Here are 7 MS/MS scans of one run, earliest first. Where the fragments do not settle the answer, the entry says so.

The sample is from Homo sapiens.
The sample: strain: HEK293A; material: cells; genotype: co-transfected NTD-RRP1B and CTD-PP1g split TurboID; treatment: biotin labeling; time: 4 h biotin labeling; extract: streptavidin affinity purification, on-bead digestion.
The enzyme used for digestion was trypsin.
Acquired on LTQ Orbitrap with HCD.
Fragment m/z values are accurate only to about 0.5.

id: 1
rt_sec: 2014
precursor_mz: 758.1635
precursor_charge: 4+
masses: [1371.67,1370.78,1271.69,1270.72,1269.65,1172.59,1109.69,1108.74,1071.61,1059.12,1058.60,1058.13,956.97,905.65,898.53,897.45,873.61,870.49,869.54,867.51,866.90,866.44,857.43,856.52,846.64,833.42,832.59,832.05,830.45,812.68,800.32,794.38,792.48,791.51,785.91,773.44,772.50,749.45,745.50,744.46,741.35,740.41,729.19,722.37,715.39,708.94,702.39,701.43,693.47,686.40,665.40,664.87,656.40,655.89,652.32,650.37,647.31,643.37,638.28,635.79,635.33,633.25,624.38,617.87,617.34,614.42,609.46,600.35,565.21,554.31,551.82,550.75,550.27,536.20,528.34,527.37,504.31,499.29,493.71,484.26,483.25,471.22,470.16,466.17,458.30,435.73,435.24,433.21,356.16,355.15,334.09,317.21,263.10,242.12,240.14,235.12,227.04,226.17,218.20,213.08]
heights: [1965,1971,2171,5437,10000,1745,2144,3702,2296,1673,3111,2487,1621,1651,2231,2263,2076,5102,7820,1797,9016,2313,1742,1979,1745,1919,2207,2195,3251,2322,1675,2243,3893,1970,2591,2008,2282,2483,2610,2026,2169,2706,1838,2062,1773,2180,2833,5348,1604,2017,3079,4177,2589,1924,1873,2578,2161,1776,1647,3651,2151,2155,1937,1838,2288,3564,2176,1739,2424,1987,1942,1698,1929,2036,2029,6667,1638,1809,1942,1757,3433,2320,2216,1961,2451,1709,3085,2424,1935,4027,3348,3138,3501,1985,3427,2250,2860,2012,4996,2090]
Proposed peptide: VAFDPEQKPLHGVLKTPTS(fo)SPASSPLVAK, probability 0.45; VAFDPEQKPLHGVLKTPTSS(fo)PASSPLVAK, probability 0.40
The peaks do not settle the modification site.
Protein's organism: Homo sapiens
Marked peaks (first sequence): y2 +AK (218.20) | y3 +V (317.21) | y5 +PL (527.37) | y6 +S (614.42) | y7 +S (701.43) | y8 +A (772.50) | y9 +P (869.54) | y9^2 (435.24) | y11 +S(fo)S (1071.61) | y12 +T (1172.59) | y13 +P (1269.65) | y14 +T (1370.78) | y21^2 (1058.13) | b4 (433.21) | b8^2 (458.30) | b15^2 (830.45) | b8-18 (897.45) | y19^3 or y13^2 (635.79) | y5 isotope (528.34) | y7 isotope (702.39) | y9 isotope (870.49) | y13 isotope (1270.72) | y14 isotope (1371.67)

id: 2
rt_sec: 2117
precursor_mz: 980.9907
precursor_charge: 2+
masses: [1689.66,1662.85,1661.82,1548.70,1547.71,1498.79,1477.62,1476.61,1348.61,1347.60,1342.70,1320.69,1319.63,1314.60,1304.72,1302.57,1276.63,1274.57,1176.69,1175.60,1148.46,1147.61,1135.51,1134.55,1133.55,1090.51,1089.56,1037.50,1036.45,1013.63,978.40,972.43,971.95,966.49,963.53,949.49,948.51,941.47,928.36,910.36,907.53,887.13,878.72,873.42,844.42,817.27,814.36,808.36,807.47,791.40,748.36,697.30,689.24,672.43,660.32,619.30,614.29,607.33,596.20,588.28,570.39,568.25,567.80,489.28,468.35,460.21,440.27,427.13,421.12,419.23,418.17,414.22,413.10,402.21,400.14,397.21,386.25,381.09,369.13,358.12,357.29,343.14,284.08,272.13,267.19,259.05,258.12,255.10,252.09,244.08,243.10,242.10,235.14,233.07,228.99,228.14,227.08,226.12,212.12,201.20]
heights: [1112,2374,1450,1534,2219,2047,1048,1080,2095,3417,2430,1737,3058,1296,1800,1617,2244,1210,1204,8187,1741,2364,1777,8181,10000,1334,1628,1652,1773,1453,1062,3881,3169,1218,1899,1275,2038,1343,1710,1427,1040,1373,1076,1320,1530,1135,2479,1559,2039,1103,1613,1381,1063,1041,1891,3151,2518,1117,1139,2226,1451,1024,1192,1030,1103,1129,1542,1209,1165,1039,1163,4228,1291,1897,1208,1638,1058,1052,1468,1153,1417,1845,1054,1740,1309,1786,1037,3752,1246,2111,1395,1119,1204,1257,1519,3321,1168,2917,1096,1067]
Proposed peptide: GLSRAEAEAQAEELSFPR, probability 0.99
Elemental formula: C83H133N25O30 | Protein's organism: Homo sapiens | Specificity: one end was not made by the enzyme
Marked peaks: y2 +PR (272.13) | y3 +F (419.23) | y5 +LS (619.30) | y6 +E (748.36) | y8 +AE (948.51) | y10 +AQ (1147.61) | y11 +E (1276.63) | y12 +A (1347.60) | y13 +E (1476.61) | y14 +A (1547.71) | b3 +GLS (258.12) | b4 +R (414.22) | b6 +AE (614.29) | b8 +AE (814.36) | b13 (1342.70) | y2-17 (255.10) | y3-17 (402.21) | b4-17 (397.21) | b6-18 (596.20) | a4 (386.25) | a13 (1314.60) | a16 (1661.82) | precursor-18^2 (972.43) | y8 isotope (949.49) | y10 isotope (1148.46) | y12 isotope (1348.61) | y13 isotope (1477.62) | y14 isotope (1548.70)

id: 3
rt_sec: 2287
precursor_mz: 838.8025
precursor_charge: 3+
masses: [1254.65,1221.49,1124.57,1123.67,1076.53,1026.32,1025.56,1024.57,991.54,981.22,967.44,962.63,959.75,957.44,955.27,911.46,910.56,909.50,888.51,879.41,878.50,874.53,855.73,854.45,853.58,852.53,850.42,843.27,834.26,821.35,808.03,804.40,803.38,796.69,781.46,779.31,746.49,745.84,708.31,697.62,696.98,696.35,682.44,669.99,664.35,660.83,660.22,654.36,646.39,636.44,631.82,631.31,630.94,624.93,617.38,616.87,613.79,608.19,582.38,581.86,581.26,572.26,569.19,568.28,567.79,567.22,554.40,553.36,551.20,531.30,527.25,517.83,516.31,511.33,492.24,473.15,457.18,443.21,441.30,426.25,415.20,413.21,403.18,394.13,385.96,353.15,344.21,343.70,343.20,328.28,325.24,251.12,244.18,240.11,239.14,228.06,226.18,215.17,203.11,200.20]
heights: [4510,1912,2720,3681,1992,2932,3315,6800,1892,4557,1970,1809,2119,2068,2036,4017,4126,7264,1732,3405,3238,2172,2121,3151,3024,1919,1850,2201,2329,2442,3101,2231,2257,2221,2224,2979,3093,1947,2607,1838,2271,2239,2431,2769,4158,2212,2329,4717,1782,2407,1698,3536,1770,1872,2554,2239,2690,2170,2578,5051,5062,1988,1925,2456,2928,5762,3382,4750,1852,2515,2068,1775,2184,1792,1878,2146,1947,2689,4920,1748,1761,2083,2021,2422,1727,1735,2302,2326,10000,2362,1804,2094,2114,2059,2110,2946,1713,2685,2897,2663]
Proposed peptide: AQKLLHYLGHVMVN(deam)GPTTPIPVK, probability 0.98
Elemental formula: C116H188N30O30S | Protein's organism: Homo sapiens
Marked peaks: y3 +PVK (343.20) | y5 +PI (553.36) | y6 +T (654.36) | y8 +PT (852.53) | y9 +G (909.50) | y11 +VN(deam) (1123.67) | y12 +M (1254.65) | y18^2 (981.22) | b4 (441.30) | b7 +LHY (854.45) | b10^2 +LGH (581.26) | b11^2 +V (631.31) | b12^2 +M (696.35) | b14^2 +VN(deam) (803.38) | y3-18 (325.24) | y14^2 or b13^2 (745.84) | y10 or b9 (1024.57) | y9 isotope (910.56) | y11 isotope (1124.57)

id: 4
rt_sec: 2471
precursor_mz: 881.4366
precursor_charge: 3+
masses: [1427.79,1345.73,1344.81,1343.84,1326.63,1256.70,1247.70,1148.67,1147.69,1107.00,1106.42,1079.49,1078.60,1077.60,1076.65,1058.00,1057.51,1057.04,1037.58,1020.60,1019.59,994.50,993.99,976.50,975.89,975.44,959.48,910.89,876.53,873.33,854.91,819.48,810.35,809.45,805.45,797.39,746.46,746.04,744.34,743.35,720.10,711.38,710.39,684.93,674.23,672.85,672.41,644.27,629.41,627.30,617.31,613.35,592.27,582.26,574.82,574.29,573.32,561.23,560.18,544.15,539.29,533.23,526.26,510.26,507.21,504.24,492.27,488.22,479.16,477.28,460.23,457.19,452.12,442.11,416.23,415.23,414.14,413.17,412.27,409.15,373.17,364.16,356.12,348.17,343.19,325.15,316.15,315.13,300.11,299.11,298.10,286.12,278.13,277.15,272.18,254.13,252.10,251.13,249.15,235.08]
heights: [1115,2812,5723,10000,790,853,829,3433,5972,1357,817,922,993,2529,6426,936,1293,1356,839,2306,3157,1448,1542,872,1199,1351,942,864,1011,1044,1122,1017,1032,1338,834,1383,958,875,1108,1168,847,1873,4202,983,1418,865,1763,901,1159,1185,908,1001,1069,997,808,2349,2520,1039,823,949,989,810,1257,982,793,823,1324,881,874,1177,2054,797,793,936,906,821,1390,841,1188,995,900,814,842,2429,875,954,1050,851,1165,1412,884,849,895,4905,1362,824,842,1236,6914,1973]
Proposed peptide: IYAEDPSN(deam)NFM(ox)PVAGPLVHLSTPR, probability 0.70; IYAEDPSNN(deam)FM(ox)PVAGPLVHLSTPR, probability 0.20
The peaks do not settle the modification site.
Protein's organism: Homo sapiens
Marked peaks (first sequence): y2 +PR (272.18) | y3 +T (373.17) | y4 +S (460.23) | y5 +L (573.32) | y6 +H (710.39) | y7 +V (809.45) | y9 +PL (1019.59) | y10 +G (1076.65) | y11 +A (1147.69) | y13 +PV (1343.84) | y13^2 (672.41) | y14^2 +M(ox) (746.04) | y15^2 +F (819.48) | y16^2 +N (876.53) | b2 +IY (277.15) | b3 +A (348.17) | b4 +E (477.28) | b5 +D (592.27) | y2-18 (254.13) | y13-17 (1326.63) | b8-18 (873.33) | a2 (249.15) | y6 isotope (711.38) | y9 isotope (1020.60) | y10 isotope (1077.60) | y11 isotope (1148.67) | y13 isotope (1344.81)

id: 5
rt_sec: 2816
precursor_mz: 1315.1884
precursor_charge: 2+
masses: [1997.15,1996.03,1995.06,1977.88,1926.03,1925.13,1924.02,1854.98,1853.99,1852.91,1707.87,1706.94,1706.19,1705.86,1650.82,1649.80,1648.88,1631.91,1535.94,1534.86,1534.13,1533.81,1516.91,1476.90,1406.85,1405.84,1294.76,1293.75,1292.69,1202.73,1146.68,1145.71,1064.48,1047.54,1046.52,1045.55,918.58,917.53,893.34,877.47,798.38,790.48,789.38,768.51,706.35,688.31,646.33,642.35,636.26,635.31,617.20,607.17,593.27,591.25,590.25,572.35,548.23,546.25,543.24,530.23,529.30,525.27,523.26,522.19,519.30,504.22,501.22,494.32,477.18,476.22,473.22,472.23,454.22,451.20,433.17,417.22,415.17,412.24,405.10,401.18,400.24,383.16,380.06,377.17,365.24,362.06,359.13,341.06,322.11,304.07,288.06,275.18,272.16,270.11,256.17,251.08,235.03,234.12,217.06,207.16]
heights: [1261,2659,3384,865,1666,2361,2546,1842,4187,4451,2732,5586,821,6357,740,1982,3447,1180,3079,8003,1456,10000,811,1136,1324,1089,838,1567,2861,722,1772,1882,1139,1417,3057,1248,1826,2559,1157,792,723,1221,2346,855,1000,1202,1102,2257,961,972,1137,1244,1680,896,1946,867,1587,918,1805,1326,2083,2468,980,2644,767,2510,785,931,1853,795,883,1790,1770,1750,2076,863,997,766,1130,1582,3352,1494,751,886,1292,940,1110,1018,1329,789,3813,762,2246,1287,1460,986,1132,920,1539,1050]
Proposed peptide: AYSEALAAFGN(deam)GALFVEKFIEKPR, probability 0.95
Elemental formula: C123H185N29O35 | Protein's organism: Homo sapiens
Marked peaks: y2 +PR (272.16) | y3 +K (400.24) | y4 +E (529.30) | y5 +I (642.35) | y6 +F (789.38) | y7 +K (917.53) | y8 +E (1046.52) | y9 +V (1145.71) | y10 +F (1292.69) | y11 +L (1405.84) | y12 +A (1476.90) | y13 +G (1533.81) | y14 +N(deam) (1648.88) | y15 +G (1705.86) | y16 +F (1852.91) | y17 +A (1924.02) | y18 +A (1995.06) | b2 +AY (235.03) | b3 +S (322.11) | b4 +E (451.20) | b5 +A (522.19) | b6 +L (635.31) | b7 +A (706.35) | y3-17 (383.16) | b2-18 (217.06) | b3-18 (304.07) | b4-18 (433.17) | b5-18 (504.22) | b6-18 (617.20) | b7-18 (688.31) | a2 (207.16) | b5 isotope (523.26) | y6 isotope (790.48) | y7 isotope (918.58) | y8 isotope (1047.54) | y10 isotope (1293.75) | y14 isotope (1649.80) | y16 isotope (1853.99) | y17 isotope (1925.13) | y18 isotope (1996.03)

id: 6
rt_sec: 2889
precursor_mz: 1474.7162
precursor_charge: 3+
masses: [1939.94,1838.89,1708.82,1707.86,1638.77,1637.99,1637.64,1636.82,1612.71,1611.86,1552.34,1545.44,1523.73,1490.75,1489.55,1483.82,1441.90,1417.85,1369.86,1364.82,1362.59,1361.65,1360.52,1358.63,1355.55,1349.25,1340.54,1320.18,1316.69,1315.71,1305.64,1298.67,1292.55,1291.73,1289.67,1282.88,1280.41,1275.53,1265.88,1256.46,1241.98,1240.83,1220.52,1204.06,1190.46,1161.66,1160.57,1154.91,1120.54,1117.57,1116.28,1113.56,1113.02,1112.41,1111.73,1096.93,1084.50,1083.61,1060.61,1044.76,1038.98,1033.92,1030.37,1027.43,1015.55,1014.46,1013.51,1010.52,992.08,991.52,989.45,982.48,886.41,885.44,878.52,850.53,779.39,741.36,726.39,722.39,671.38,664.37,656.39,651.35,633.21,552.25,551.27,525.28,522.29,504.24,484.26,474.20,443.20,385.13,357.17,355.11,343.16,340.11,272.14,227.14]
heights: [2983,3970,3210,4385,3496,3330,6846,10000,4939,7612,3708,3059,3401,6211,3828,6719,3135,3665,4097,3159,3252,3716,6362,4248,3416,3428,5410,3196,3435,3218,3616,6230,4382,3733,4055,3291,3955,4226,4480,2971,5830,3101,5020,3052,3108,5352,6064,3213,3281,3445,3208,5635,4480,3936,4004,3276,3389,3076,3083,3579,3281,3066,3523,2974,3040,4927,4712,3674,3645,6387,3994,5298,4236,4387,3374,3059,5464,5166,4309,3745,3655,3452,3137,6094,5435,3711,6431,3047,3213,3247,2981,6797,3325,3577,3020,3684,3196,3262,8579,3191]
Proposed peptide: TGLVLTDIQREQQELKEQDQETMAFEAEFQYAETVFR at M+1, probability 0.70; TGLVLTDIQREQ(deam)QELKEQDQETMAFEAEFQYAETVFR, probability 0.10; TGLVLTDIQ(deam)REQQELKEQDQETMAFEAEFQYAETVFR, probability 0.10
Either deamidation, or the instrument picked a heavier isotope.
Protein's organism: Homo sapiens
Marked peaks (first sequence): y4 (522.29) | y5 +E (651.35) | y6 +A (722.39) | y7 +Y (885.44) | y8 +Q (1013.51) | y9 +F (1160.57) | y10 +E (1289.67) | y11 +A (1360.52) | y12 +E (1489.55) | y13 +F (1636.82) | y14 +A (1707.86) | y15 +M (1838.89) | y16 +T (1939.94) | y20^2 (1220.52) | y22^2 +KE (1349.25) | b3 +TGL (272.14) | b5 +VL (484.26) | b14 (1611.86) | b17^2 +LKE (991.52) | b19^2 +QD (1113.56) | y9 isotope (1161.66) | y11 isotope (1361.65) | b14 isotope (1612.71) | y13 isotope (1637.64) | y14 isotope (1708.82)

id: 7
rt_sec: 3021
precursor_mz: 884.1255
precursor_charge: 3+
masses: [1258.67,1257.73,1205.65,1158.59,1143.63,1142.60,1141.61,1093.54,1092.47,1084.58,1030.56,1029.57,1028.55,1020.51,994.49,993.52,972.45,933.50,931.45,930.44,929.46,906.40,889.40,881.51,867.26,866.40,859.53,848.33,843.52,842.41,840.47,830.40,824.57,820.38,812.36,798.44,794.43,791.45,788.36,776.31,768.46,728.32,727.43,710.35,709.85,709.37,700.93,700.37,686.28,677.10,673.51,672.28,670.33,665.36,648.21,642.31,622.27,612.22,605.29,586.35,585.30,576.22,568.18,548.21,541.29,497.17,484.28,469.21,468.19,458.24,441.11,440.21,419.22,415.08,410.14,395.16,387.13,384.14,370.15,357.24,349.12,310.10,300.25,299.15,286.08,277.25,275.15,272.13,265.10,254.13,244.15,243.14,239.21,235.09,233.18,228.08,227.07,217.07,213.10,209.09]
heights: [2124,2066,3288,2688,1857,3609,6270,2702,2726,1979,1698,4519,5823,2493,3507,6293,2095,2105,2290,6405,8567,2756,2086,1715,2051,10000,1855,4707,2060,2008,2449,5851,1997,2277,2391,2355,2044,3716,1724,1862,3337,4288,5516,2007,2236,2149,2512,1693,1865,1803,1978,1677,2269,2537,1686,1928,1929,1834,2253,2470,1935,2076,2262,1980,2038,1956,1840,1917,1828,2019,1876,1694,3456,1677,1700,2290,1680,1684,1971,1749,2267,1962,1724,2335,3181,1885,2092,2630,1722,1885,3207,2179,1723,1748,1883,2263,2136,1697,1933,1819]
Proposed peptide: SSEDEELRKLASVLVSDWM(ox)AVIR at M+1, probability 0.98
Elemental formula: C114H189N31O39S | Protein's organism: Homo sapiens
Marked peaks: y4 (458.24) | y5 +M(ox) (605.29) | y6 +W (791.45) | y7 +D (906.40) | y8 +S (993.52) | y9 +V (1092.47) | y10 +L (1205.65) | b4 (419.22) | b5 +E (548.21) | b11 (1258.67) | b12^2 +S (673.51) | y7-17 (889.40) | b3-18 (286.08) | y14^2 or b21^3 (788.36) | y8 isotope (994.49)